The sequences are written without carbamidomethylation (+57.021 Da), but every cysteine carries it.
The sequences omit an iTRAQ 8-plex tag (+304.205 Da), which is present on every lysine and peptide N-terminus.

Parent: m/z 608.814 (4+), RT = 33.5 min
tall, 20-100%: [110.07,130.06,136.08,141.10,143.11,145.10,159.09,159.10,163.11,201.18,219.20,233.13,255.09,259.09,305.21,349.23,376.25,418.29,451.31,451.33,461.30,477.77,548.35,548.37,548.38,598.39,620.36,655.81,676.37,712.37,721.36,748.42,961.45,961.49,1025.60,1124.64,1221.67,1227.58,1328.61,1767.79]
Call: AGMSYFHETIWTGVPK, high, 90%
Modified residues: only the fixed ones; Elemental formula: C99[13C]14H170N26[15N]2O29S; Share of listed intensity explained: 39%; Residues the ladder does not order: G2-F6, H7-E8, W11-V14
Labelled peaks: y1 (451.31), H immonium (110.07), y2 (548.37), b8 (1227.58), b9-H2O^2 (655.81), b9 (1328.61), b1 (376.25), b6 (961.49), cleaved tag (305.21), Y immonium (136.08), b13-H2O (1767.79), b10^2 (721.36), b10-H2O^2 (712.37)

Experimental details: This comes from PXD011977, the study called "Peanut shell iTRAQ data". The biological source of the sample is Arachis hypogaea. Recorded for this sample: run type: fraction series; material: shell; extract: high-pH reversed-phase peptide fraction; itraq channels: mixed treatment conditions. The proteins were cleaved with trypsin. MS/MS acquired on TripleTOF 5600.